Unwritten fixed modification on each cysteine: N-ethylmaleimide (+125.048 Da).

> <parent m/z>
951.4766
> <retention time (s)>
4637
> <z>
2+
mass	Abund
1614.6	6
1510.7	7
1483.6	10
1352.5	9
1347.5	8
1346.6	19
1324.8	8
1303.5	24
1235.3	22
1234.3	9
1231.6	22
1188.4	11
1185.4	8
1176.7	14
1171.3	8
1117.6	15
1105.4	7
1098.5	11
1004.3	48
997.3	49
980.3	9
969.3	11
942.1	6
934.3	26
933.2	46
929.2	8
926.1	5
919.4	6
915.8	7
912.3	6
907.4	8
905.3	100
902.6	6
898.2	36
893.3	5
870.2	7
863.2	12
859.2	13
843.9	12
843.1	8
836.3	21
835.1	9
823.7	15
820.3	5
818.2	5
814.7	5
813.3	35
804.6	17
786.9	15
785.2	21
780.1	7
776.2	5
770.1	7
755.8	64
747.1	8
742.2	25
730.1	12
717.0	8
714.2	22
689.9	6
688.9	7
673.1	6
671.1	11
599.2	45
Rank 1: YIDPNNSEALADPELLK
Estimated confidence: 99%
Modified residues: none
Formula: C84H132N20O30
Precursor mass error: -1.7 ppm
Explained intensity: 43%
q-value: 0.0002
Observed mass: 1900.939 Da
Stretches of unproven order: Y1-I2, P4-N6, P13-K17
Identified fragments: y5 at 599.2; y6 at 714.2; y7 at 785.2; y8 at 898.2; y9 at 969.3; y10 at 1098.5; y11 at 1185.4; y14 at 1510.7; y14²⁺ at 755.8; y15²⁺ at 813.3; b6 at 717.0; b8 at 933.2; b9 at 1004.3; b11 at 1188.4; b12 at 1303.5; b11-NH3 at 1171.3; a7 at 776.2; a15 at 1614.6; b8 iso1 at 934.3

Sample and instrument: The peptides result from digestion with trypsin. The spectra come from Orbitrap Fusion Lumos, and fragmentation was by CID. MS2 resolution: low (0.5 m/z tolerance).